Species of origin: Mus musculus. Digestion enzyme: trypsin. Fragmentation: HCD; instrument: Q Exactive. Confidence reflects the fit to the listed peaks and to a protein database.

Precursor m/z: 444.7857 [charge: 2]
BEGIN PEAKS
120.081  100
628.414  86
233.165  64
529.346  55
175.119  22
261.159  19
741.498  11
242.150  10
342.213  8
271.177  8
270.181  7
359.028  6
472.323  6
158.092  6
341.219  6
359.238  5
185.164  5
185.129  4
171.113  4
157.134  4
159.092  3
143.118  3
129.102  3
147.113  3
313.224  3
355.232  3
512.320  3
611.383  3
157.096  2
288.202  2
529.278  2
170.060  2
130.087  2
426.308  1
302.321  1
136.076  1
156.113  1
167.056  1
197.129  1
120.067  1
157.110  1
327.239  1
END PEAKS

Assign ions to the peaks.
120.081 -> F immonium | 628.414 -> y6 | 233.165 -> a2 | 529.346 -> y5 | 175.119 -> y1 | 261.159 -> b2 | 741.498 -> y7 | 242.150 -> internal GLA | 271.177 -> y2-NH3 | 270.181 -> internal LVG | 472.323 -> y4 | 158.092 -> y1-NH3 | 341.219 -> internal VGLA | 359.238 -> y3 | 185.129 -> internal LA | 171.113 -> internal GL | 157.134 -> internal LA-CO | 143.118 -> internal GL-CO | 129.102 -> internal VG-CO | 355.232 -> internal GLAL | 512.320 -> b5-H2O | 611.383 -> y6-NH3 | 157.096 -> internal VG | 288.202 -> y2 | 157.110 -> y1-H2O

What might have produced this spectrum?
1. FLVGLALR, 0.99

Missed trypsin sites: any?
It has none.

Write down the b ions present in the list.
b2.

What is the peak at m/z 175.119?
m/z: 175.119 | Ion: y1 | Description: the last residue (R), charge 1+